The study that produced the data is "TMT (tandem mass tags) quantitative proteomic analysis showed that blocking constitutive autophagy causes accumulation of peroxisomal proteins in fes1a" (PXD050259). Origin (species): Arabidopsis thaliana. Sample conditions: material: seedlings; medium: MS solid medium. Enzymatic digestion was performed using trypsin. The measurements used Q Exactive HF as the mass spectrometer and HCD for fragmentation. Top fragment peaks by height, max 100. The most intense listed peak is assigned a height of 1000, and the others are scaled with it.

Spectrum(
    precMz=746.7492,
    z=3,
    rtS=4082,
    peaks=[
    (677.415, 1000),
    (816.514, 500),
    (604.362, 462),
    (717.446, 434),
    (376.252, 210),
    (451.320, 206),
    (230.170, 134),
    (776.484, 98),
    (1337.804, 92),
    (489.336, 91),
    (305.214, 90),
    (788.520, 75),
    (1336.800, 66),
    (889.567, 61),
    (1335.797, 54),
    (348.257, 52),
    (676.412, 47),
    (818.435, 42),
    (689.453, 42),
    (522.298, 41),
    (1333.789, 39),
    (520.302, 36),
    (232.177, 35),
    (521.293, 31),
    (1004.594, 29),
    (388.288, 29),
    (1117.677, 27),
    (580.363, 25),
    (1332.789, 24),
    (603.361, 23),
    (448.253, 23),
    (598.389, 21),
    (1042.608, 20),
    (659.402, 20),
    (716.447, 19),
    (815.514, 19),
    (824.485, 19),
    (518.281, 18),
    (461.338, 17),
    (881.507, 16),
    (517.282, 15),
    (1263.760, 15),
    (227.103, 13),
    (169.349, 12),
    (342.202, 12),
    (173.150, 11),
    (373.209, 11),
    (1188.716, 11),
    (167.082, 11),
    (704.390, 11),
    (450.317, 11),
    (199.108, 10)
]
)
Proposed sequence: (tmtpro)-TNPSNPSIELGPEFK(tmtpro)
Chance of being right: 90%
Formula: C88[13C]14H162N20[15N]4O31; Precursor mass error: +3.1 ppm; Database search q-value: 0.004; Neutral mass: 2237.226 Da; Residues whose order the peaks leave open: T1-N2, P3-S4, P6-L10, P12-E13
Peak annotations: 305.214 cleaved tag, 451.320 y1, 520.302 b2, 598.389 y2, 704.390 b4, 818.435 b5, 824.485 y4, 881.507 y5